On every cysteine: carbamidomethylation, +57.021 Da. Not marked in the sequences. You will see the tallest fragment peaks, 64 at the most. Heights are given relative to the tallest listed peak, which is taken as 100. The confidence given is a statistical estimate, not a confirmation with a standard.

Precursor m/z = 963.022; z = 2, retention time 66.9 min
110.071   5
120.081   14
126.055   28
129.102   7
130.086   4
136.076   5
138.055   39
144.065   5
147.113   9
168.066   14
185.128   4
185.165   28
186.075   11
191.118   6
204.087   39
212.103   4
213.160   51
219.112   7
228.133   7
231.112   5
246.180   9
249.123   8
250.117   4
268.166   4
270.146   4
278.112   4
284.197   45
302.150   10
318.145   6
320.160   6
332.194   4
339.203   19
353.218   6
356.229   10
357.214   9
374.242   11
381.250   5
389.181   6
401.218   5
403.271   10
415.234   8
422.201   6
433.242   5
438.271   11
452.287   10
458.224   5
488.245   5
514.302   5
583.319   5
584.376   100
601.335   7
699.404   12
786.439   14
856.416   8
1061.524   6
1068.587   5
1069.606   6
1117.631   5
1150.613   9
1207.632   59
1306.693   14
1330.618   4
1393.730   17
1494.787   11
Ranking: {"VLAFTSVGD[-18.0106]GPLSDPIQVK": "good, 85%"}
Mods: dehydration on D9; Intensity explained: 66%; Cleavages seen: 13 of 18; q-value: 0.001; Residues the ladder does not order: V1-L2, D9-L12, P15-I16
Assigned peaks: {"147.113": "y_1", "246.180": "y_2", "374.242": "y_3", "584.376": "y_5", "699.404": "y_6", "786.439": "y_7", "1150.613": "y_11", "1207.632": "y_12", "1306.693": "y_13", "1393.730": "y_14", "1494.787": "y_15", "213.160": "b_2", "284.197": "b_3", "129.102": "y_1-H2O", "130.086": "y_1-NH3", "356.229": "y_3-H2O", "357.214": "y_3-NH3", "514.302": "b_5-H2O", "601.335": "b_6-H2O", "185.165": "a_2", "185.128": "int LA", "191.118": "int AF-CO", "219.112": "int AF", "228.133": "int QV", "231.112": "int FT-H2O", "249.123": "int FT", "268.166": "int GPL", "302.150": "int AFT-H2O", "320.160": "int AFT", "332.194": "int LAF", "339.203": "int PIQ", "433.242": "int LAFT", "438.271": "int PIQV", "120.081": "immonium F"}

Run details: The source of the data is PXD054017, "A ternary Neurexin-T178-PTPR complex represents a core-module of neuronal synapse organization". The study's record names Mus musculus and Rattus norvegicus. Protein cleavage by trypsin.